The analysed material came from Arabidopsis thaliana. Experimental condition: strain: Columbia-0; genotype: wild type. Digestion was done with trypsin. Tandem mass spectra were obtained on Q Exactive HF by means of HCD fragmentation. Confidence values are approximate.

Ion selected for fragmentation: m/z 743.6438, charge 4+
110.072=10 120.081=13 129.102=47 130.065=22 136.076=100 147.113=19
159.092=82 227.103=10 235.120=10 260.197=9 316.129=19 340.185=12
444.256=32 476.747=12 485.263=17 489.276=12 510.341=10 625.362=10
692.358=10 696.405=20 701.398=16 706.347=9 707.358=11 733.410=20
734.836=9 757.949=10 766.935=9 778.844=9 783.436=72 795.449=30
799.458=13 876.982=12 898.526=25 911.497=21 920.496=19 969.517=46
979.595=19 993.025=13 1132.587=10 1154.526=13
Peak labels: 147.113: y(1) | 260.197: y(2) | 510.341: y(4) | 625.362: y(5) | 696.405: y(6) | 783.436: y(7) | 969.517: y(8) | 485.263: y(8)²⁺ | 1132.587: y(9) | 799.458: b(7) | 898.526: b(8) | 766.935: b(14)²⁺ | 795.449: b(15)²⁺ | 876.982: b(16)²⁺ | 920.496: b(17)²⁺ | 129.102: y(1)-H2O | 476.747: y(8)-NH3²⁺ | 911.497: b(17)-H2O²⁺ | 993.025: b(18)-H2O²⁺ | 235.120: internal-PH | 110.072: Imm-H | 136.076: Imm-Y | 159.092: Imm-W
Best candidate: KLSELEVVPHSVTLGYSYWSADHLLK
Confidence in the match: very high, 99%
PTMs: none
Mass error: -1.0 ppm
Explained intensity: 71%
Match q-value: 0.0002